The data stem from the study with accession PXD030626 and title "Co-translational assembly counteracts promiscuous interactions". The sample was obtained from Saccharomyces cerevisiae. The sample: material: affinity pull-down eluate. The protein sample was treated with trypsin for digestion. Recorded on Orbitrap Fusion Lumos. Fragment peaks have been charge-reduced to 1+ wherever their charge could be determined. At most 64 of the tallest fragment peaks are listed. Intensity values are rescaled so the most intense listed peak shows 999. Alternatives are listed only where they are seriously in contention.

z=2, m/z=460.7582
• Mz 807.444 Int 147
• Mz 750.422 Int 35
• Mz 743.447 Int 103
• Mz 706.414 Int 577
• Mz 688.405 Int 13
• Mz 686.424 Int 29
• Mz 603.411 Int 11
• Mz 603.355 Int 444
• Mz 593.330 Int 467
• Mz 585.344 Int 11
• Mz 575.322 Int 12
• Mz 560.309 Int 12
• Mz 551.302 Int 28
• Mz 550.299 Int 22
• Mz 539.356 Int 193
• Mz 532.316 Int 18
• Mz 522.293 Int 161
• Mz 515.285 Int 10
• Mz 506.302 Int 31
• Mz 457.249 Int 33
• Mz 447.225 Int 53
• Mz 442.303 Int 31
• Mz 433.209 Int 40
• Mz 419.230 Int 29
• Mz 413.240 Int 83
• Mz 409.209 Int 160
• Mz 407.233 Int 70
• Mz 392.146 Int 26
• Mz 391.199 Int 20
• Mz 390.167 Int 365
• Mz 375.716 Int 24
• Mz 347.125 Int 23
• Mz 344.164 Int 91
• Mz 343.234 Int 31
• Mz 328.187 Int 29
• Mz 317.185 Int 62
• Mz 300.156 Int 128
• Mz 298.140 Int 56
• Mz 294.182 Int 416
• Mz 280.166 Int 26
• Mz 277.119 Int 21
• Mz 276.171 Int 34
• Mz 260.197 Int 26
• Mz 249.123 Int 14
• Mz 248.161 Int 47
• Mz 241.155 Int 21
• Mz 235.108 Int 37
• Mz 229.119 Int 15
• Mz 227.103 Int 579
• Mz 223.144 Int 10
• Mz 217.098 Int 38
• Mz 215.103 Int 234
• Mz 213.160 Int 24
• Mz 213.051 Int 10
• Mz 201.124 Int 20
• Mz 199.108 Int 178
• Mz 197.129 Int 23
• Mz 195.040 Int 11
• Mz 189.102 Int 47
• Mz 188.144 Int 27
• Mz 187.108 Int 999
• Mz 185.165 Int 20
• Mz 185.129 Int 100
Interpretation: DVIALDFK
Estimated confidence: secure, 99%
Theoretical neutral mass: 919.5015 Da; Share of listed intensity explained: 54%; Bond coverage: 5 of 7; Species: Saccharomyces cerevisiae; Stretches of unproven order: D1-V2, F7-K8
Assigned peaks:
m/z 187.108: a2
m/z 706.414: y6
m/z 593.330: y5
m/z 294.182: y2
m/z 215.103: b2
m/z 522.293: y4
m/z 409.209: y3
m/z 300.156: int(ALD)
m/z 185.129: int(IA)
m/z 413.240: int(IALD)
m/z 447.225: int(ALDF)
m/z 276.171: y2-H2O
m/z 328.187: b3
m/z 213.160: int(VI)
m/z 201.124: int(LD-CO)
m/z 391.199: y3-H2O
m/z 185.165: int(VI-CO)
m/z 229.119: int(LD)
m/z 688.405: y6-H2O
m/z 575.322: y5-H2O